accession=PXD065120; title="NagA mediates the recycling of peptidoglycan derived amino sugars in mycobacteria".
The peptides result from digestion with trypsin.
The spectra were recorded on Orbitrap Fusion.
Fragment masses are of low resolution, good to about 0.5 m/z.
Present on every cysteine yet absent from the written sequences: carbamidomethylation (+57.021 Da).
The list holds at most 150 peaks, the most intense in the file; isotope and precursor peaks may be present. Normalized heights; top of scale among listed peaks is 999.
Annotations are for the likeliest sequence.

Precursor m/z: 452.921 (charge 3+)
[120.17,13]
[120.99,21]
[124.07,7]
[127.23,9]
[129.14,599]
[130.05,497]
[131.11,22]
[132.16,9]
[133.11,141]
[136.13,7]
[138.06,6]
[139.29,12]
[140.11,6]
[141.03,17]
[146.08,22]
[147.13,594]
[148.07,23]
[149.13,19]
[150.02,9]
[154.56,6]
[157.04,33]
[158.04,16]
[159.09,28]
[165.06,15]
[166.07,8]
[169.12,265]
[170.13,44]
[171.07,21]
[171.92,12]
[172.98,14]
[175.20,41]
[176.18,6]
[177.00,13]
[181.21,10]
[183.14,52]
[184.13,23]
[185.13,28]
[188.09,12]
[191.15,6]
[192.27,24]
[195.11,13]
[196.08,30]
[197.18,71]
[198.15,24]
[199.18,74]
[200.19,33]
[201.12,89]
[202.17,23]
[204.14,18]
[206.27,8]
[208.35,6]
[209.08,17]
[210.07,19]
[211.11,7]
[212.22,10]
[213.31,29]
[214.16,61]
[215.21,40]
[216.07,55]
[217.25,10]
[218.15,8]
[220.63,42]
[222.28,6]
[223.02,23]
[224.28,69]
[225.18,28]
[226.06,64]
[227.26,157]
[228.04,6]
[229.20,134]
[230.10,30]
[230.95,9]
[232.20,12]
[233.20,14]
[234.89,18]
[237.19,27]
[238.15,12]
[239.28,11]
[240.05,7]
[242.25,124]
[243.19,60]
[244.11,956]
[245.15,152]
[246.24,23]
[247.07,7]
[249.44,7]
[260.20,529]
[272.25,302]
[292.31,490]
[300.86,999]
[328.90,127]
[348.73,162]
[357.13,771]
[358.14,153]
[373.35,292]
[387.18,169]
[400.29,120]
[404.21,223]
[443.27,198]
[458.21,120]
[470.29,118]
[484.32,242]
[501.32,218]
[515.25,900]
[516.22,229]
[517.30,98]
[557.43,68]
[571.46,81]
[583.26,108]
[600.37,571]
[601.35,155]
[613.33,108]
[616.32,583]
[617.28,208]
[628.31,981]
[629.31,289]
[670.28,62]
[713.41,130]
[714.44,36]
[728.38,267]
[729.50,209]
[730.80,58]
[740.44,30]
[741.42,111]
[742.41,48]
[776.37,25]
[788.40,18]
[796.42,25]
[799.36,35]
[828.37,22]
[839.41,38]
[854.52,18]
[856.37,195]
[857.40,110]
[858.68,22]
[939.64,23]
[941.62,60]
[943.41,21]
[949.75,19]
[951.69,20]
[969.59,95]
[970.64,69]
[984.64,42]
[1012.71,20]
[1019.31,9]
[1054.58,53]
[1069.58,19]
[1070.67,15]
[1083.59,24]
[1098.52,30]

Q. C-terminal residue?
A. Lysine, written K.

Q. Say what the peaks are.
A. 129.14 -> b2 or y1-H2O, 147.13 -> y1, 216.07 -> a3, 226.06 -> b3-H2O, 242.25 -> y2-H2O, 244.11 -> b3, 260.20 -> y2, 373.35 -> y3, 400.29 -> b4, 470.29 -> y8-H2O++, 484.32 -> y4-NH3 or b9-NH3++, 501.32 -> y4, 515.25 -> b5, 516.22 -> b5 isotope, 557.43 -> y9++, 616.32 -> y5, 617.28 -> y5 isotope, 628.31 -> b6, 629.31 -> b6 isotope, 741.42 -> b7, 742.41 -> b7 isotope, 839.41 -> b8-NH3, 856.37 -> b8, 857.40 -> b8 isotope

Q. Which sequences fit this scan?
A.
1. GADRDLLDQLLK - near certain, 99%